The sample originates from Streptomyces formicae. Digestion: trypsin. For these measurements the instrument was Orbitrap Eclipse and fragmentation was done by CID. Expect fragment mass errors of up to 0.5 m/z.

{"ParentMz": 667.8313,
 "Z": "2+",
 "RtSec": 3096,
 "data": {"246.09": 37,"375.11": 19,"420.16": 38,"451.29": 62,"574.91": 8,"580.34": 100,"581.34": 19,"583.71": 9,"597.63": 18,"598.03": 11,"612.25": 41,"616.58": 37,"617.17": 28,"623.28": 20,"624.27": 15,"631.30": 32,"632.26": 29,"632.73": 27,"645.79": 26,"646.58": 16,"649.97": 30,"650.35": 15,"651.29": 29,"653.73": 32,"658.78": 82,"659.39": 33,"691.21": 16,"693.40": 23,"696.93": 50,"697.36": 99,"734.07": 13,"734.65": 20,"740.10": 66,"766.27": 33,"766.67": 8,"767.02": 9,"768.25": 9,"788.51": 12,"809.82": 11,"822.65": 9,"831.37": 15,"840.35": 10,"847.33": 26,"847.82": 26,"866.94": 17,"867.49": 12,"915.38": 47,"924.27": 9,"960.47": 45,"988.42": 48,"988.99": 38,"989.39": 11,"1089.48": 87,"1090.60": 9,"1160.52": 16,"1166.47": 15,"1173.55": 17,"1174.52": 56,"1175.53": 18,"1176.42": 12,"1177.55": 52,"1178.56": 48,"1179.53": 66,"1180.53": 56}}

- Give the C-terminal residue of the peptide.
  Arginine [R].

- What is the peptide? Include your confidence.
  * (tmtpro)-DFTYEEAR (prob. 0.99)

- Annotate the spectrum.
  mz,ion
246.09,y2
375.11,y3
420.16,b1
650.35,b3-H2O
658.78,p-H2O++
831.37,b4
915.38,y7
960.47,b5
1089.48,b6
1090.60,b6 isotope
1160.52,b7

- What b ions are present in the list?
  b1, b4, b5, b6 and b7.

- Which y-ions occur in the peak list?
  y2, y3 and y7.